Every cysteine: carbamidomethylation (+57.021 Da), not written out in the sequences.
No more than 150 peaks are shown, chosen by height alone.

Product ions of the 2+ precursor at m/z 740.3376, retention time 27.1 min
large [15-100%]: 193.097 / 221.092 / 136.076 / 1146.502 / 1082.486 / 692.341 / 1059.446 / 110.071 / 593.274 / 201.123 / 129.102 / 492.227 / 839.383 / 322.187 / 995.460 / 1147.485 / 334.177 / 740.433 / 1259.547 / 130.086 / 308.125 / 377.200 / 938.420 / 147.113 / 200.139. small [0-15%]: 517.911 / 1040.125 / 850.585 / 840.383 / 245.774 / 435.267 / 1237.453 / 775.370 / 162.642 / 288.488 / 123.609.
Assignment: GYLSGYM(+15.99)VTDTEK
ID confidence: firm
Alternatives: none
PTMs: oxidation on M7
Theoretical neutral mass: 1478.6599 Da
Error: +0.5 ppm
Share of listed intensity explained: 67%
Bond coverage: 9 of 12
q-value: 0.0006
Protein: Chaperonin GroEL (groL, E6MF26)
Position in protein: 196-208
Assigned peaks:
y1-H2O 129.102
y1-NH3 130.086
imm(Y) 136.076
y1 147.113
a2 193.097
int(LS) 201.123
b2 221.092
int(SGY) 308.125
b3 334.177
y3 377.200
y4 492.227
y5 593.274
y6 692.341
y7 839.383
y7 13C 840.383
y9-CH4SO 995.460
y9 1059.446
y10 1146.502

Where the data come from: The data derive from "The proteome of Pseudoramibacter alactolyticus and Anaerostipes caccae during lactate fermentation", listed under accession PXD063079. The study's record names Anaerostipes caccae and Pseudoramibacter alactolyticus. Sample details: material: cells; time: mid-exponential phase. Protein cleavage by trypsin. Spectra were acquired by HCD fragmentation; the instrument was Q Exactive.